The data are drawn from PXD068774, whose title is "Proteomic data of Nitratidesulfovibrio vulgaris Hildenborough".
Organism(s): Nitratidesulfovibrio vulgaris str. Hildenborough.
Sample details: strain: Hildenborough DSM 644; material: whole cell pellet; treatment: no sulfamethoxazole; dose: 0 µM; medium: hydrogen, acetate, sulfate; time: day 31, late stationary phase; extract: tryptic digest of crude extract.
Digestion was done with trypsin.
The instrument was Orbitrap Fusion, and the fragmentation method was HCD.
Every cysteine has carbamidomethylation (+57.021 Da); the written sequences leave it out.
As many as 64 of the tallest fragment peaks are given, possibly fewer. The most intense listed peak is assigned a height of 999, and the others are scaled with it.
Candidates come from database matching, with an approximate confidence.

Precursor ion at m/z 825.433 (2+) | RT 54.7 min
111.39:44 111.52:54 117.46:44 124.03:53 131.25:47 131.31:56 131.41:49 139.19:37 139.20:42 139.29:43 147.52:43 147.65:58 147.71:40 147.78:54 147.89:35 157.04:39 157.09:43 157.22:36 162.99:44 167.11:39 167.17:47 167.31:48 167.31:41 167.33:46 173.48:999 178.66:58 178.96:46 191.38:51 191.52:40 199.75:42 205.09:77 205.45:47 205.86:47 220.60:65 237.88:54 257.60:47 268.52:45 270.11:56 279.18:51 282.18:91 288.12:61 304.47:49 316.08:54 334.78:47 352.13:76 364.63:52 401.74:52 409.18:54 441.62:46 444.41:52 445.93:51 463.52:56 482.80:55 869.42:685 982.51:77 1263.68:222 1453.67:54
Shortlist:
* EGTVPALLPPCPSSPK, 0.90
Modifications: only the fixed ones; Monoisotopic mass: 1648.8494 Da; Share of listed intensity explained: 26%; Cleavages seen: 4 of 15; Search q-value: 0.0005; Protein's organism: Nitratidesulfovibrio vulgaris; Order taken from the database: E1-T3, P5-L7, P9-K16
What each peak is: [(270.11, "b3-H2O"), (282.18, "internal PAL"), (288.12, "b3"), (869.42, "y8"), (982.51, "y9"), (1263.68, "y12")]